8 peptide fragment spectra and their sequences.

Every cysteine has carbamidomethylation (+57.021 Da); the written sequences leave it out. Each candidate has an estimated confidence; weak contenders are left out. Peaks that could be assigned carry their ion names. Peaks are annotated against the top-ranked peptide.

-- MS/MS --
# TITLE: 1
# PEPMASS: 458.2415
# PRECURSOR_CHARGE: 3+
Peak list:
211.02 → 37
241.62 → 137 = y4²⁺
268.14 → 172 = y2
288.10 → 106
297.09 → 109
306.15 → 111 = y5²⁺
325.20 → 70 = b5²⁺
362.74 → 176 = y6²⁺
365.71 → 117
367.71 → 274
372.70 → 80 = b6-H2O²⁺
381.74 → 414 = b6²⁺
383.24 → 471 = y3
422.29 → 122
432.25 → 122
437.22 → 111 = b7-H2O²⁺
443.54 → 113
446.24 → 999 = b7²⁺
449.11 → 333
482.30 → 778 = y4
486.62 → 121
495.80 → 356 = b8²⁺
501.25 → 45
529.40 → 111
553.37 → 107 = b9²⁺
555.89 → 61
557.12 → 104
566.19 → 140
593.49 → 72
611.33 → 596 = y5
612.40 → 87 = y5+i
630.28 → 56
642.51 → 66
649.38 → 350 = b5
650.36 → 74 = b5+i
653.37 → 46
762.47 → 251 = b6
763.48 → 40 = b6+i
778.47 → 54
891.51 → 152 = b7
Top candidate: VR[Label:13C(6)]EEEIEVDSR[Label:13C(6)]
Confidence: confident
Error: -0.4 ppm; Order not shown by the fragments: V1-E5, S10-R11

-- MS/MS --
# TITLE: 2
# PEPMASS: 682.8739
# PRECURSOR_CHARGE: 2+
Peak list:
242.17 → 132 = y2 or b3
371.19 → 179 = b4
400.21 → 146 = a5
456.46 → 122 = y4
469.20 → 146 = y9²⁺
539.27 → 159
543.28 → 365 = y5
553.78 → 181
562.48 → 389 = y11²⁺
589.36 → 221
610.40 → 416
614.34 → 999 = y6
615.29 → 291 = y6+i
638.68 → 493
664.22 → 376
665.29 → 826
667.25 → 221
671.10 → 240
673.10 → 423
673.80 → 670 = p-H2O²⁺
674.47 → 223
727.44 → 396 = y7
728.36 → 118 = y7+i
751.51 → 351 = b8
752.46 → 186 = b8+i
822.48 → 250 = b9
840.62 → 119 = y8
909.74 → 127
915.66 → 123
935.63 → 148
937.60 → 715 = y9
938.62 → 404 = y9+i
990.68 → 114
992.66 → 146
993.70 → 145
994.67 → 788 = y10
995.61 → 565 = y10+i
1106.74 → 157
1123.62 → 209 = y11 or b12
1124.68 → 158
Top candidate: AGIEGPLLASDVGR[Label:13C(6)15N(4)]
Confidence: confident
Error: -0.2 ppm; Order not shown by the fragments: A1-I3, D11-R14

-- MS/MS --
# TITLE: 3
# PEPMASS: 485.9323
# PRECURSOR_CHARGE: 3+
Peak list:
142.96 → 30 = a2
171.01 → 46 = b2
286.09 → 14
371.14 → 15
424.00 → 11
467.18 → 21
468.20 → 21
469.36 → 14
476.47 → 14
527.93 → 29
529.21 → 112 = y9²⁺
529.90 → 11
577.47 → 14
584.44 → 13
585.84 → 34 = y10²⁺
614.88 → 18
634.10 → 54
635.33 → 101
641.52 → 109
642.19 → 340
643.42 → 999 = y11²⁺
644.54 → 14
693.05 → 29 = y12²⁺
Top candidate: AVDIPHMDIEALK[Label:2H(4)]
Confidence: probable
Error: +0.7 ppm; Order not shown by the fragments: P5-K13

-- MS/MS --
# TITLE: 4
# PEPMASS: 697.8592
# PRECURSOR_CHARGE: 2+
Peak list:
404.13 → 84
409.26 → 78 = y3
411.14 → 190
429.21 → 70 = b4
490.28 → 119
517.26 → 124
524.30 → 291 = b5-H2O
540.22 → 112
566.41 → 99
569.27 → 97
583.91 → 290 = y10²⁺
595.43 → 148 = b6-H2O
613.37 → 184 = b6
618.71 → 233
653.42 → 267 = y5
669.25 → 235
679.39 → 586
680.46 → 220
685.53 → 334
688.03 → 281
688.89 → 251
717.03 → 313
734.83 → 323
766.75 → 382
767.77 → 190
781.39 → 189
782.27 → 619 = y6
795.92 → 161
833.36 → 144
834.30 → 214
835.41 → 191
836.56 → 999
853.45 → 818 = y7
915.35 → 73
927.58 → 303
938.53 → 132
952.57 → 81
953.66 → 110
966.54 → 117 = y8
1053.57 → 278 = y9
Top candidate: DIISIAEDEDLR[Label:13C(6)]
Confidence: confident
Error: +0.5 ppm; Order not shown by the fragments: D1-I2, D8-E9, D10-R12

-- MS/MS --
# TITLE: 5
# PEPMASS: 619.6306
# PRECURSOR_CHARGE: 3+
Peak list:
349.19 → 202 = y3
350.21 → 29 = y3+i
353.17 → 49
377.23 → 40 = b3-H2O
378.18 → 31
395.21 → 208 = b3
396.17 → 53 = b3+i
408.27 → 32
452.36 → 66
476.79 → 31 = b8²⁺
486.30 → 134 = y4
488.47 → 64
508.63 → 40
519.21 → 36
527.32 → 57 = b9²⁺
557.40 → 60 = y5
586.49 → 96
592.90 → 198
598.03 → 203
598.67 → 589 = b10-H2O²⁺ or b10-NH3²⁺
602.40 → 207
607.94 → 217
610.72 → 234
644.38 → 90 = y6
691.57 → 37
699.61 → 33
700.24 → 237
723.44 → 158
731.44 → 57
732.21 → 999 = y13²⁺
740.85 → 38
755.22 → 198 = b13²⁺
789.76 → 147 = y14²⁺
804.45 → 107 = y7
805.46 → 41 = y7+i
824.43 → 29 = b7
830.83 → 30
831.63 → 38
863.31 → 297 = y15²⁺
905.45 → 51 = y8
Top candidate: K[Label:2H(4)]FDPM[Oxidation]GQQTCSAHPAR[Label:13C(6)]
Confidence: confident
Error: -0.2 ppm; Order not shown by the fragments: P4-Q7, P14-R16

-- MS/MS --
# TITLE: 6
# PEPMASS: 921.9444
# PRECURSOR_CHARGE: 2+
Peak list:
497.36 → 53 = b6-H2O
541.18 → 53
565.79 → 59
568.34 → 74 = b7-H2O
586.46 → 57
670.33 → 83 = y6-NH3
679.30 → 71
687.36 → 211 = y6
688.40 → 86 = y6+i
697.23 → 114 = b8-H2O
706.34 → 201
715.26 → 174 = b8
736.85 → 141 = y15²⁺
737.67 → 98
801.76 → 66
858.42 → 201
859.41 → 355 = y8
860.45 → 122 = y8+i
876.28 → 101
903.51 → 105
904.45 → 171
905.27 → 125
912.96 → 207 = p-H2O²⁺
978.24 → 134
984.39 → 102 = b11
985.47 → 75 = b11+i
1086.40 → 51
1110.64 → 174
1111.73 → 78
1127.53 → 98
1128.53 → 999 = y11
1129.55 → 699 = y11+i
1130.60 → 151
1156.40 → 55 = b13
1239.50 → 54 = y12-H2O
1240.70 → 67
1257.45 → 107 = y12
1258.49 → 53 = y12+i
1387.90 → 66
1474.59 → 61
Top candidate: AGLESGAEPGDGDSDTTK[Label:2H(4)]K[Label:2H(4)]
Confidence: probable
Error: +0.7 ppm; Order not shown by the fragments: A1-E4, S5-A7, P9-D11, G12-D13, S14-K19

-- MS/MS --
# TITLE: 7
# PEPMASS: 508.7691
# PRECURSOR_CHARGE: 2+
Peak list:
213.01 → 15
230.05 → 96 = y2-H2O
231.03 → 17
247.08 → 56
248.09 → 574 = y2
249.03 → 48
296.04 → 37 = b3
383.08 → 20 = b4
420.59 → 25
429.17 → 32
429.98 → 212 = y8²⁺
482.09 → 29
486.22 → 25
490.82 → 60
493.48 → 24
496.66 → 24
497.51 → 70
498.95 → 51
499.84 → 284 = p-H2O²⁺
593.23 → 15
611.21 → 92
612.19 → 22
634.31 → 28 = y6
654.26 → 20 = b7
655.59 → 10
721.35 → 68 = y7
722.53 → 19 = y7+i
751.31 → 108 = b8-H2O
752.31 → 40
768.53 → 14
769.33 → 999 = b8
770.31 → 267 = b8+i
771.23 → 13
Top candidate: TGHSGTLDPK[Label:2H(4)]
Confidence: confident
Error: +0.0 ppm; Order not shown by the fragments: T1-G2, G5-L7, P9-K10

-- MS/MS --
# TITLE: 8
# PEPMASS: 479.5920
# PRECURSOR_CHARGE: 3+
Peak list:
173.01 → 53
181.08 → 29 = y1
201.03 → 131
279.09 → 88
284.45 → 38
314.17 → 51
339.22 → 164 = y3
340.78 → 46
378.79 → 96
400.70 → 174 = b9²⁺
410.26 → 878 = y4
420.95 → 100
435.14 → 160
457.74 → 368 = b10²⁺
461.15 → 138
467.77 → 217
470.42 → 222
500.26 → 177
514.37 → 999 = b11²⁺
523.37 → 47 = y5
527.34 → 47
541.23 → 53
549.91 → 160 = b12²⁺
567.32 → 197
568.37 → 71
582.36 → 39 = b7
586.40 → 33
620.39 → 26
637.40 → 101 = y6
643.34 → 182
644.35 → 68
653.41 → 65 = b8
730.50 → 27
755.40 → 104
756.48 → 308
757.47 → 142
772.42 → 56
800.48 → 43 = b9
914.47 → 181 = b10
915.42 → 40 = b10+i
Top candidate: IPAASAAAM[Oxidation]NLASAR[Label:13C(6)]
Confidence: confident
Error: -0.5 ppm; Order not shown by the fragments: I1-A7, S13-A14

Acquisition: Source organism: Homo sapiens. Triple SILAC (K0R0 control, K4R6 GFP-NHP2, K8R10 GFP-GAR1) HEK293 Flp-In T-REx cells; GFP-Trap IP, pooled beads, SDS elution, SDS-PAGE, 10 gel slices, in-gel trypsin digestion; nanoLC-MS/MS on LTQ Orbitrap Elite with CID ion-trap MS/MS. Proteins were proteolysed with trypsin. Data were collected on LTQ Orbitrap Elite. Low-resolution MS/MS; allow 0.5 m/z on fragment masses.